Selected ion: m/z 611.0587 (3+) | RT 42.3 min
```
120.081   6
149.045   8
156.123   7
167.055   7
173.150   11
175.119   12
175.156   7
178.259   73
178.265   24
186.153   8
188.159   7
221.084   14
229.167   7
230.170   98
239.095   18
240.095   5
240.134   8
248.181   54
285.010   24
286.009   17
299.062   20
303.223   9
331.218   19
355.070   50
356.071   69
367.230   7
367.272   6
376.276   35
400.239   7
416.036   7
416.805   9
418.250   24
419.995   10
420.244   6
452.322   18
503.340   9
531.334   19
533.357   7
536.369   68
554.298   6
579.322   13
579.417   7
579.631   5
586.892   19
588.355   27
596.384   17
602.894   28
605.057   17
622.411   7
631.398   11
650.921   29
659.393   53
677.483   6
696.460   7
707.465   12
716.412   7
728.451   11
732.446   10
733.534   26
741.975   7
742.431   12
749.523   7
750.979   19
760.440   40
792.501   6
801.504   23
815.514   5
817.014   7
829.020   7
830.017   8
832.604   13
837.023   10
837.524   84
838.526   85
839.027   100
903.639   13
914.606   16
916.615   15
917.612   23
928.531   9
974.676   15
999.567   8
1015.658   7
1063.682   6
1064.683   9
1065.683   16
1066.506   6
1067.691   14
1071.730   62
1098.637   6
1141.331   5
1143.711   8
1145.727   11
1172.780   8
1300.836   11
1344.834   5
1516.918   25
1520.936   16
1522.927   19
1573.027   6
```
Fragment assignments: {"230.170": "cleaved tag", "240.134": "PAA internal", "303.223": "a_1", "331.218": "b_1", "367.272": "y_2(2+)", "376.276": "y_1", "400.239": "b_2-18", "416.805": "y_3(2+)", "418.250": "b_2", "452.322": "y_4(2+)", "503.340": "a_3", "531.334": "b_3", "536.369": "y_6(2+)", "586.892": "y_7(2+)", "588.355": "b_4", "605.057": "p-18(3+)", "622.411": "y_8(2+)", "631.398": "a_5", "650.921": "y_9(2+)", "659.393": "b_5", "696.460": "PAAVK[TMT6plex] internal", "707.465": "y_10(2+)", "728.451": "b_11(2+)", "732.446": "a_6", "733.534": "y_2", "741.975": "y_11-18(2+)", "742.431": "b_6-18", "750.979": "y_11(2+)", "760.440": "b_6", "832.604": "y_3", "903.639": "y_4", "928.531": "b_8", "974.676": "y_5", "999.567": "b_9", "1071.730": "y_6", "1098.637": "b_10", "1172.780": "y_7", "1300.836": "y_9"}
Best candidate: [TMT6plex]-TSLGATPAAVK[TMT6plex]K[TMT6plex] (0.99)
Elemental formula: C74[13C]12H150N17[15N]3O22; Calculated monoisotopic mass: 1830.1547 Da; Bond coverage: 11 of 11; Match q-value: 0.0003; Order not shown by the fragments: none

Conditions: Sample origin: Cricetulus griseus. Sample conditions: tmt channels: CHO-K1-IgG cells, CHL-YN-IgG cells, lung tissue (triplicates); fraction: 23. Cleaved with trypsin. Spectra were recorded on Orbitrap Fusion Lumos using HCD fragmentation.